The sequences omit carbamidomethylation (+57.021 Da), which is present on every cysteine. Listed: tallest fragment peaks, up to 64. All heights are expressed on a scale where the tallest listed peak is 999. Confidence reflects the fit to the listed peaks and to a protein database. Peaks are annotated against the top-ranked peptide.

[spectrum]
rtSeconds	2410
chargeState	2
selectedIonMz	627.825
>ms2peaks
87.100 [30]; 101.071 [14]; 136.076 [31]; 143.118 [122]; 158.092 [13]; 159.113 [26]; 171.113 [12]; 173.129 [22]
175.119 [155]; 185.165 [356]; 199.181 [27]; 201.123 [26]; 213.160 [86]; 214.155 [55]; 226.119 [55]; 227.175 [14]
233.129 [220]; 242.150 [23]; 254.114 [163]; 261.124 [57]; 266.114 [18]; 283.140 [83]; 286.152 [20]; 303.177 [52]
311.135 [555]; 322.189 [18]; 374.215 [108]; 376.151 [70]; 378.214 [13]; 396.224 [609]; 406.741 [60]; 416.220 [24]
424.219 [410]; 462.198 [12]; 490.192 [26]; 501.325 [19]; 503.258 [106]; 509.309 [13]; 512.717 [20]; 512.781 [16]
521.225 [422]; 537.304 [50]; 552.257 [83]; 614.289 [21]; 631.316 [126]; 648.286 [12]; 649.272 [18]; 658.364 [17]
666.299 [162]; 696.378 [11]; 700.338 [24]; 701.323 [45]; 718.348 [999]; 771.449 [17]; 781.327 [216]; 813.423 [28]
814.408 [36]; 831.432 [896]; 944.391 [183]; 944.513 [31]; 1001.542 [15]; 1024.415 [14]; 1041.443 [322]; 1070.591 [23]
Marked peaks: 175.119 = y1; 303.177 = y2; 374.215 = y3; 503.258 = y4; 631.316 = y5; 718.348 = y6; 831.432 = y7; 416.220 = y7²⁺; 944.513 = y8; 1001.542 = y9; 254.114 = b3; 311.135 = b4; 424.219 = b5; 537.304 = b6; 158.092 = y1-NH3; 286.152 = y2-NH3; 614.289 = y5-NH3; 700.338 = y6-H2O; 701.323 = y6-NH3; 813.423 = y7-H2O; 814.408 = y7-NH3; 226.119 = a3; 283.140 = a4; 396.224 = a5; 509.309 = a6; 143.118 = int(GI-CO); 171.113 = int(GI); 173.129 = int(IS-CO); 199.181 = int(II-CO); 201.123 = int(IS); 227.175 = int(II); 242.150 = int(AGI); 101.071 = Imm-Q
Best hit: (pyro)-QAAGIISQEAQR
Certainty: confident, 99%
Also possible: none
PTMs: cyclisation to pyroglutamate on the N-terminus | Molecular formula: C52H87N17O19 | Explained intensity: 65% | Bonds covered: 9 of 11 | From protein: Small ribosomal subunit protein uS2 (rpsB, P74071) | Position in protein: 75-86 | Species: Synechocystis sp. | Measured neutral mass: 1253.635 Da | Residues whose order the peaks leave open: Q1-A3

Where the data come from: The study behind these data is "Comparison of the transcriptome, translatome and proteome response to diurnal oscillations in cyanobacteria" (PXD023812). Sample source (organism): Synechocystis sp. PCC 6803 substr. GT-I. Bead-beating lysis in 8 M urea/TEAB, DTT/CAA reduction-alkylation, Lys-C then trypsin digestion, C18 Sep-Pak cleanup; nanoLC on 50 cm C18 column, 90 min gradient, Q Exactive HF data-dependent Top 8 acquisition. The sample: strain: PCC 6803 substrain GT-I; material: cells; medium: BG-11; setting: turbidostat photobioreactor, artificial day-night light regime, 7% CO2. Digested with trypsin. The fragmentation method was HCD, and the measurements were made on Q Exactive HF.